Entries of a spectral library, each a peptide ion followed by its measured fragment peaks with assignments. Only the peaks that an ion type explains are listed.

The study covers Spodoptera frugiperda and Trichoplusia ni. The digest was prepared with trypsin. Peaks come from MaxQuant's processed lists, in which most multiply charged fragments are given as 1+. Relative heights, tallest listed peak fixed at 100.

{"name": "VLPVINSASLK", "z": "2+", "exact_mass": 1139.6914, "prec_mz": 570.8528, "x": [129.10,130.09,147.11,169.13,185.17,197.13,213.16,260.20,310.21,347.23,418.27,424.26,505.30,582.33,619.34,715.41,732.43,831.50,928.55,1023.62,1041.64], "i": [2,2,5,15,15,12,5,1,3,2,1,1,3,1,12,1,44,17,100,3,3], "annotation": ["y1-H2O","y1-NH3","y1","internal PV-CO","a2","internal PV","b2","y2","b3","y3","y4","internal PVIN","y5","internal PVINSA","y6","y7-NH3","y7","y8","y9","y10-H2O","y10"]}
Posterior probability: 99%

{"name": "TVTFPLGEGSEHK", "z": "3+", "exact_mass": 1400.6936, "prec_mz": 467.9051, "x": [120.08,129.10,130.09,147.11,159.08,173.13,183.15,187.07,201.12,211.14,221.13,249.12,284.17,302.17,357.18,431.23,528.28,539.26,557.27,686.31,725.33,743.33,856.42,935.46,953.47], "i": [23,16,12,18,4,60,14,4,12,7,28,5,11,2,4,4,2,2,12,2,5,47,17,3,100], "annotation": ["imm. F","y1-H2O","y1-NH3","y1","internal GE-CO","a2","internal PL-CO","internal GE","b2","internal PL","internal TF-CO","internal TF","y2","b3","internal LGEG","b4-H2O","b5-H2O","y5-H2O","y5","y6","y7-H2O","y7","y8","y9-H2O","y9"]}
Posterior probability: 99%

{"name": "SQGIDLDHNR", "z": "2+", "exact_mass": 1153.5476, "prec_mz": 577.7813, "x": [175.12,199.07,216.10,256.09,273.12,289.16,426.22,470.24,501.23,525.76,541.25,654.33,769.36,882.44,922.44,939.47], "i": [3,2,30,3,23,7,26,7,2,11,15,30,63,13,3,100], "annotation": ["y1","b2-NH3","b2","b3-NH3","b3","y2","y3","y8^2","b5","y9-NH3^2","y4","y5","y6","y7","y8-NH3","y8"]}
Posterior probability: 99%

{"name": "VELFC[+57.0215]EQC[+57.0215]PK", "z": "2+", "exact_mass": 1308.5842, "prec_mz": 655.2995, "x": [120.08,129.10,130.09,147.11,201.12,229.12,233.16,244.17,261.16,342.20,404.20,484.70,532.25,661.30,821.33,968.40,1081.48], "i": [18,3,4,5,53,82,8,19,6,17,20,7,12,15,100,84,68], "annotation": ["imm. F","y1-H2O","y1-NH3","y1","a2","b2","internal LF-CO","y2","internal LF","b3","y3","y7^2","y4","y5","y6","y7","y8"]}
Posterior probability: 99%

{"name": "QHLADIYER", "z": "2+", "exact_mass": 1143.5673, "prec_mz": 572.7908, "x": [136.08,175.12,223.16,248.11,249.10,251.15,266.13,287.13,300.15,304.16,361.20,362.18,379.21,433.22,450.20,467.22,547.26,548.25,580.31,660.35,695.34,766.37,824.39,879.46,1016.52], "i": [2,11,2,21,56,5,8,2,2,3,5,14,5,4,4,9,6,8,35,1,25,73,1,100,15], "annotation": ["imm. Y","y1","internal HL-CO","b2-H2O","b2-NH3","internal HL","b2","y2-NH3","internal LAD","y2","b3-H2O","b3-NH3","b3","b4-NH3","y3-NH3","y3","b5-H2O","b5-NH3","y4","b6-H2O","y5","y6","b7-NH3","y7","y8"]}
Posterior probability: 99%